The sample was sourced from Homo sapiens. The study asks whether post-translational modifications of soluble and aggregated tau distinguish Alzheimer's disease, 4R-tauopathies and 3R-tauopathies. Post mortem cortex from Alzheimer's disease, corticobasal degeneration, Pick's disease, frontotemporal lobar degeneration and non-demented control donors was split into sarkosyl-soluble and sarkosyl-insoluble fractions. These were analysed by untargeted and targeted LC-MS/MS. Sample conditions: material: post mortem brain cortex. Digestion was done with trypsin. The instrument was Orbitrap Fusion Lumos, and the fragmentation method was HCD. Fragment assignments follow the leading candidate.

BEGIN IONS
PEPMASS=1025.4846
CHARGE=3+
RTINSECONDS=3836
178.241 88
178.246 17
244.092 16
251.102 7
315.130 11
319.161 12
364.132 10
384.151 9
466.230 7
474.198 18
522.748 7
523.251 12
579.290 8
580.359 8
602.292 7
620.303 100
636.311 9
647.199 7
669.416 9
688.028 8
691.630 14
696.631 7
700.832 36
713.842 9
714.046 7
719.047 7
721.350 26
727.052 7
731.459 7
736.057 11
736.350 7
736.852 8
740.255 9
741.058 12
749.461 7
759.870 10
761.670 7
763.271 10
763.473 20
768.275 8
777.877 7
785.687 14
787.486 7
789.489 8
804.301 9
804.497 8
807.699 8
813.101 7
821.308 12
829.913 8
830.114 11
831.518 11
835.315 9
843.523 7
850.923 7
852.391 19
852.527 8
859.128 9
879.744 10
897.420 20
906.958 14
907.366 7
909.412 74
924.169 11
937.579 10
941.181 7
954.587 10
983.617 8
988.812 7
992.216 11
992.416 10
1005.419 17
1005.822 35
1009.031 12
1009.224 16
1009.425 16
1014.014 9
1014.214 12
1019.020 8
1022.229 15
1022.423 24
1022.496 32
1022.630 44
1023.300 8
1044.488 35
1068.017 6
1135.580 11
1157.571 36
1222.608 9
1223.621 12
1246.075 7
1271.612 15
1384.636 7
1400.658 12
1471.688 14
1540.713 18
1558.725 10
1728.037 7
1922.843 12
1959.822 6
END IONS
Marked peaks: none
Match: unknown
Precursor neutral mass: 3073.432 Da